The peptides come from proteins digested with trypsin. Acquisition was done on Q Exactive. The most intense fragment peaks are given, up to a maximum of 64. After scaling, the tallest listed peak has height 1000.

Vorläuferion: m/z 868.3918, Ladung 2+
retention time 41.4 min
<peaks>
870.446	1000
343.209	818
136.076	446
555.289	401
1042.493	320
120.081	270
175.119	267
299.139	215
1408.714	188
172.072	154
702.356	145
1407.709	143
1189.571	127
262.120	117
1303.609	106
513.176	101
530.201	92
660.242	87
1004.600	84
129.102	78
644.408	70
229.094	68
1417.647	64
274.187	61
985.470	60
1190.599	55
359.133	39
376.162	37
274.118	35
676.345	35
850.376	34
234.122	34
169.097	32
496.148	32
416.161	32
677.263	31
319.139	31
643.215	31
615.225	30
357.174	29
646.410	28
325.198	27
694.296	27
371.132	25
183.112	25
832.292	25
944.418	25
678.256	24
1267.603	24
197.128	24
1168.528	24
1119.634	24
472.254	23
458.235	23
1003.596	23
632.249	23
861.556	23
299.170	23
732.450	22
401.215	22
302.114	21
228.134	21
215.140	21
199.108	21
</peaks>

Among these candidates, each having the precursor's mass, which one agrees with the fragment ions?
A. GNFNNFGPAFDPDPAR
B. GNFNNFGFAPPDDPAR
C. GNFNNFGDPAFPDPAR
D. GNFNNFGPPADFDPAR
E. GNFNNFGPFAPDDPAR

Option C: GNFNNFGDPAFPDPAR. For the b and y ions, the match counts are 12 for A, 11 for B, 14 for C, 11 for D and 11 for E.

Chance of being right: 0.99
Assignments: 120.081 -> Imm-F, 169.097 -> PA internal, 172.072 -> b2, 175.119 -> y1, 229.094 -> NN internal, 234.122 -> NF-CO internal, 262.120 -> NF internal, 302.114 -> b3-NH3, 319.139 -> b3, 325.198 -> y3-H2O, 343.209 -> y3, 376.162 -> NFN internal, 416.161 -> b4-NH3, 458.235 -> y4, 530.201 -> b5-NH3, 555.289 -> y5, 677.263 -> b6-NH3, 694.296 -> b6, 702.356 -> y6, 870.446 -> y8, 985.470 -> y9, 1042.493 -> y10, 1189.571 -> y11, 1303.609 -> y12, 1417.647 -> y13